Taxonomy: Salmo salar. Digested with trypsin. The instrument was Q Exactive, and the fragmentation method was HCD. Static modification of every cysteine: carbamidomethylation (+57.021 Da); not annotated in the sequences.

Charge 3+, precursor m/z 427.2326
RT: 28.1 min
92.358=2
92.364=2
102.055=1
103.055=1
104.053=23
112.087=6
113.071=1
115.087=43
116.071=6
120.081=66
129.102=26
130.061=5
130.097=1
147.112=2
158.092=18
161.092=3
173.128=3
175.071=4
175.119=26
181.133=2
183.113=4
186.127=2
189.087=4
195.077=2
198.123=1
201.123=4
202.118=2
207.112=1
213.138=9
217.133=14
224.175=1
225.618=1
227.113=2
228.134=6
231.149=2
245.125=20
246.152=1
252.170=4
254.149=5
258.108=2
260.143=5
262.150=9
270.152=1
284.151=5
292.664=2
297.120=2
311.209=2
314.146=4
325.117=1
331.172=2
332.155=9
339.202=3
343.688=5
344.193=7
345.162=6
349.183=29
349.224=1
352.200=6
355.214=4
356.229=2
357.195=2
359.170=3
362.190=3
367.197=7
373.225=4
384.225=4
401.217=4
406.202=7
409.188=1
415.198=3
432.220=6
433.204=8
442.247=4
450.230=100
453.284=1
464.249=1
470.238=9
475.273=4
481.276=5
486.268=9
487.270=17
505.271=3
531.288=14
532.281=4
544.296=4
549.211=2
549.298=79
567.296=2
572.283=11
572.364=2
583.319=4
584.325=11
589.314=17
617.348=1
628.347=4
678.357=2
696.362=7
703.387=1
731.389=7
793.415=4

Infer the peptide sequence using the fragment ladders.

Precursor neutral mass is 1278.676 Da (m/z 427.2326, charge state 3+).

y series, read from the C-terminus, beginning at water plus a proton (19.018):
y1 175.119: +156.101 = R
y2 262.150: +87.031 = S
y3 349.183: +87.033 = S
y4 450.230: +101.047 = T
y5 549.298: +99.068 = V
y6 696.362: +147.064 = F
y7 793.415: +97.053 = P
Subtract the last y ion from the whole peptide (MH+): 486.27 = a gap (residues unknown)

Reading from the N-terminal end, the b series starts at a proton (1.007):
b2 260.143: +259.136 = possibly K + M (order not shown)
b3 373.225: +113.082 = L/I
b4 487.270: +114.045 = N
b5 584.325: +97.055 = P
b6 731.389: +147.064 = F

From these steps alone: (259.136 Da)LNPFVTSSR. Each L may be isoleucine.

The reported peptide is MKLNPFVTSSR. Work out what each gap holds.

MK accounts for the 259.136 gap (calc. 259.135).
The peptide's calculated mass is 1278.675 Da.

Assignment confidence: 99%
Peak assignments:
mz,ion
175.119,y1
262.150,y2
349.183,y3
450.230,y4
225.618,y4 2+
549.298,y5
696.362,y6
793.415,y7
260.143,b2
373.225,b3
487.270,b4
584.325,b5
292.664,b5 2+
731.389,b6
158.092,y1-NH3
245.125,y2-NH3
331.172,y3-H2O
332.155,y3-NH3
432.220,y4-H2O
433.204,y4-NH3
531.288,y5-H2O
678.357,y6-H2O
355.214,b3-H2O
470.238,b4-NH3
567.296,b5-NH3
284.151,b5-NH3 2+
357.195,b6-H2O 2+
161.092,int(TS-CO)
173.128,int(VT-CO)
175.071,int(SS)
183.113,int(VT-H2O)
189.087,int(TS)
201.123,int(VT)
228.134,int(LN)
356.229,int(KLN)
359.170,int(NPF)
453.284,int(KLNP)
104.053,immonium M
112.087,immonium R-NH3
120.081,immonium F